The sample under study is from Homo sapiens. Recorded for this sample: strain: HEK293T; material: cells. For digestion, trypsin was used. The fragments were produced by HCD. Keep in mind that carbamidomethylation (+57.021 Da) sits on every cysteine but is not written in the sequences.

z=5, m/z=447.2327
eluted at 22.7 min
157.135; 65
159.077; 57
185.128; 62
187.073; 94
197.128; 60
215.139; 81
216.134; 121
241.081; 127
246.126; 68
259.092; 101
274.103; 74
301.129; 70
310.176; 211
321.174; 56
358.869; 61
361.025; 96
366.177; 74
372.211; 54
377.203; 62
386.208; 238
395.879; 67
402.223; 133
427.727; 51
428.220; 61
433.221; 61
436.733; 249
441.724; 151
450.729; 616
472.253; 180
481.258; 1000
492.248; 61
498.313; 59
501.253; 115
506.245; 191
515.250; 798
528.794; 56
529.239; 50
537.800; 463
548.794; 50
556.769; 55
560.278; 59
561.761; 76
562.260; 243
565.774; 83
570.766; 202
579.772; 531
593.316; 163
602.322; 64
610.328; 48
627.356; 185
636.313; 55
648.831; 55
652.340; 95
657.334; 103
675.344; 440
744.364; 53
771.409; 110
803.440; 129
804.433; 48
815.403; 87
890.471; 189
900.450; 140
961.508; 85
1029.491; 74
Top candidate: KRNVESGEEELASKLDHYK (confidence 99%)
Mods: none | Monoisotopic mass: 2231.1182 Da | Precursor error: +4.0 ppm | Share of listed intensity explained: 85% | Bond coverage: 12 of 18
Annotated peaks:
157.135; 65 <int(LA-CO)>
159.077; 57 <int(AS)>
185.128; 62 <int(LA)>
187.073; 94 <int(GE)>
197.128; 60 <?>
215.139; 81 <?>
216.134; 121 <int(SK)>
241.081; 127 <int(EE-H2O)>
246.126; 68 <?>
259.092; 101 <int(EE)>
274.103; 74 <int(ESG)>
301.129; 70 <int(HY)>
310.176; 211 <y2+>
321.174; 56 <y8+++>
358.869; 61 <y9+++>
361.025; 96 <?>
366.177; 74 <int(LDH)>
372.211; 54 <?>
377.203; 62 <b7-H2O++>
386.208; 238 <b7++>
395.879; 67 <?>
402.223; 133 <y6++>
427.727; 51 <?>
428.220; 61 <?>
433.221; 61 <?>
436.733; 249 <y7-H2O++>
441.724; 151 <b8-H2O++>
450.729; 616 <b8++>
472.253; 180 <y8-H2O++>
481.258; 1000 <y8++>
492.248; 61 <?>
498.313; 59 <b4+>
501.253; 115 <?>
506.245; 191 <b9-H2O++>
515.250; 798 <b9++>
528.794; 56 <y9-H2O++>
529.239; 50 <int(LDHY)>
537.800; 463 <y9++>
548.794; 50 <?>
556.769; 55 <?>
560.278; 59 <?>
561.761; 76 <?>
562.260; 243 <y4+>
565.774; 83 <?>
570.766; 202 <b10-H2O++>
579.772; 531 <b10++>
593.316; 163 <y10-H2O++>
602.322; 64 <y10++>
610.328; 48 <b5-NH3+>
627.356; 185 <b5+>
636.313; 55 <b11++>
648.831; 55 <?>
652.340; 95 <?>
657.334; 103 <y5-H2O+>
675.344; 440 <y5+>
744.364; 53 <?>
771.409; 110 <b7+>
803.440; 129 <y6+>
804.433; 48 <?>
815.403; 87 <?>
890.471; 189 <y7+>
900.450; 140 <b8+>
961.508; 85 <y8+>
1029.491; 74 <b9+>